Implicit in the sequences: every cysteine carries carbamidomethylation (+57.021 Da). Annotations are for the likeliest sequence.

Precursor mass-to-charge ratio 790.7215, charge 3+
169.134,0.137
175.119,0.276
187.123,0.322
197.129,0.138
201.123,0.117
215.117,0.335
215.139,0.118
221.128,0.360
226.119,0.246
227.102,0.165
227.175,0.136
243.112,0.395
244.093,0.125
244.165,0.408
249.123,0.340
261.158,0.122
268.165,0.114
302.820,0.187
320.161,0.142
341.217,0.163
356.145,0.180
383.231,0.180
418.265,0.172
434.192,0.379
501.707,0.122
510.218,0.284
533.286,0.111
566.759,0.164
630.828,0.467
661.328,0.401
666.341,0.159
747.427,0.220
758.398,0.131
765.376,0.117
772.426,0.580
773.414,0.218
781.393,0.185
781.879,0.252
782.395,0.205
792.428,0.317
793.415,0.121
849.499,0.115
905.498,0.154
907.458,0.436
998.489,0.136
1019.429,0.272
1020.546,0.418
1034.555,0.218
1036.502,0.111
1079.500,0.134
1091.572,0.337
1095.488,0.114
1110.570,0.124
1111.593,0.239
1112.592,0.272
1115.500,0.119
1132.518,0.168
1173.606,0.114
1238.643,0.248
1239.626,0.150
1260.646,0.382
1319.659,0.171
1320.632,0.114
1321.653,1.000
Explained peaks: 418.265 is y4+ | 533.286 is y5+ | 747.427 is y7+ | 907.458 is y8+ | 1020.546 is y9+ | 1091.572 is y10+ | 1238.643 is y11+ | 1019.429 is b11+ | 510.218 is b11++ | 1132.518 is b12+ | 566.759 is b12++ | 201.123 is y4-NH3++ | 501.707 is b11-NH3++ | 1115.500 is b12-NH3+ | 244.093 is EGG internal
Top hit: QGHNPEGGNAGLFALCTLDGTLK
Chance of being right: 90%
Elemental formula: C101H160N30O34S
Monoisotopic mass: 2369.1434 Da
Mass error: -0.3 ppm
Intensity explained: 22%
Cleavages seen: 8 of 22
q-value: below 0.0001
Protein match: KICSTOR complex protein ITFG2 (Itfg2, Q91WI7)
Position in protein: 263-285
Order taken from the database: Q1-G11, T17-L18, G20-K23

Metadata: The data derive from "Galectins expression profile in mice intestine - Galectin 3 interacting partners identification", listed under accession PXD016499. The sample analysed here came from Mus musculus. Sample conditions: strain: C57BL/6; material: jejunum enterocytes. The digesting enzyme was trypsin. For these spectra the fragmentation method was HCD.